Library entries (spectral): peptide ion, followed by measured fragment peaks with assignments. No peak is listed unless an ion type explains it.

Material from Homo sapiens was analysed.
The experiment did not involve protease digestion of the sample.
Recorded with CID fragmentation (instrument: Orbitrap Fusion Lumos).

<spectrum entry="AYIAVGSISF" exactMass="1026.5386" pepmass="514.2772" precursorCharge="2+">
<mz>166.086 240.134 253.118 258.144 345.176 348.192 366.202 391.233 419.229 447.259 453.233 490.301 492.244 518.296 575.318 609.324 662.352 680.359</mz>
<intensity>5 15 30 6 100 24 20 20 92 5 32 26 44 29 32 62 7 20</intensity>
<ann>"y1" "internal GSI-H2O" "y2" "internal GSI" "internal GSIS" "b3" "y3" "a4" "b4" "internal YIAV" "y4" "a5" "y5-H2O" "b5" "b6" "y6" "b7" "y7"</ann>
</spectrum>
Match probability: 0.99

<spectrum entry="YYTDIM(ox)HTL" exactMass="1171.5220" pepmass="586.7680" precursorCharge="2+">
<mz>299.138 327.133 352.198 370.207 414.699 428.181 499.233 505.239 512.216 517.243 521.218 525.197 543.210 612.319 628.297 630.327 638.281 656.291 745.354 785.316 803.327 828.393 846.402 922.374 940.378 991.457 1009.470</mz>
<intensity>53 28 3 5 10 9 3 12 8 13 8 3 4 2 2 11 3 6 16 3 3 16 100 3 4 3 4</intensity>
<ann>"a2" "b2" "y3-H2O" "y3" "y7-H2O^2" "b3" "y4-H2O" "y8^2" "b8-H2O^2" "y4" "b8^2" "b4-H2O" "b4" "y5-H2O" "a5" "y5" "b5-H2O" "b5" "y6" "b6-H2O" "b6" "y7-H2O" "y7" "b7-H2O" "b7" "y8-H2O" "y8"</ann>
</spectrum>
Match probability: 0.99

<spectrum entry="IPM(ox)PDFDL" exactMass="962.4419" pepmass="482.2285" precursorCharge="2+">
<mz>247.128 358.178 376.186 394.193 570.259 588.273 606.278 717.328 832.352</mz>
<intensity>9 7 3 3 7 2 4 22 100</intensity>
<ann>"y2" "b3" "y3-H2O" "y3" "b5" "y5-H2O" "y5" "b6" "b7"</ann>
</spectrum>
Match probability: 0.98